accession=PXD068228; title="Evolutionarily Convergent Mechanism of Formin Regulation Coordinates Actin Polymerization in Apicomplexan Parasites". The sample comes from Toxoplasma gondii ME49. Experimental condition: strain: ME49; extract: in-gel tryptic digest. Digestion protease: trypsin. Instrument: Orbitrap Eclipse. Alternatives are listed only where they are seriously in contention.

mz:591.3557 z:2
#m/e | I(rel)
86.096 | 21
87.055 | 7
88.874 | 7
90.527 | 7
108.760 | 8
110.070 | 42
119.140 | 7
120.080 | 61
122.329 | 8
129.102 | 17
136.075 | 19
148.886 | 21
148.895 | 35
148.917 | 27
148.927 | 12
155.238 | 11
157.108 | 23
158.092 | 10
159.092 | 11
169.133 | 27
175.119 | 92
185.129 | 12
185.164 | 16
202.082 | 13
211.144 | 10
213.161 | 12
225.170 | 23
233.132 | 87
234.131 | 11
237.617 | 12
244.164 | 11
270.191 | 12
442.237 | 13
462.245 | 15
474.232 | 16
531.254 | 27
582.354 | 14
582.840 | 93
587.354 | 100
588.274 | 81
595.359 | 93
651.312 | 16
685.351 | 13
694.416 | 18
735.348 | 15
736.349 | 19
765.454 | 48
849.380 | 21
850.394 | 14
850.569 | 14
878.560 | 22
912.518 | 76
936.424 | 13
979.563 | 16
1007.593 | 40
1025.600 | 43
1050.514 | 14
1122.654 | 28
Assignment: RLPLDVALER (secure, 99%)
Mods: none; Elemental formula: C52H92N16O15; Calculated mass: 1180.6928 Da; Precursor mass error: +3.4 ppm; Bonds covered: 7 of 9; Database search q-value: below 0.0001; From protein: Dense granule protein GRA14 (GRA14, A0A125YK96); Residues: 90-99; Species: Toxoplasma gondii; Precursor neutral mass: 1180.697 Da; Stretches of unproven order: P3-D5
Peak assignments:
- 86.10: Imm-L/I
- 157.11: y1-H2O
- 158.09: y1-NH3
- 175.12: y1
- 185.13: int AL
- 211.14: int LP
- 270.19: b2
- 582.35: parent-H2O²⁺
- 582.84: parent-NH3²⁺
- 587.35: y5
- 595.36: b5
- 685.35: y6-NH3
- 694.42: b6
- 765.45: b7
- 878.56: b8
- 912.52: y8
- 1007.59: b9
- 1025.60: y9
Another precursor seems to contribute: M(+15.99)LPLHNLSNFGGPSDR/3 at m/z 590.96, with y4 474.23, y5 531.25, y6 588.27, y7 735.35, y9 936.42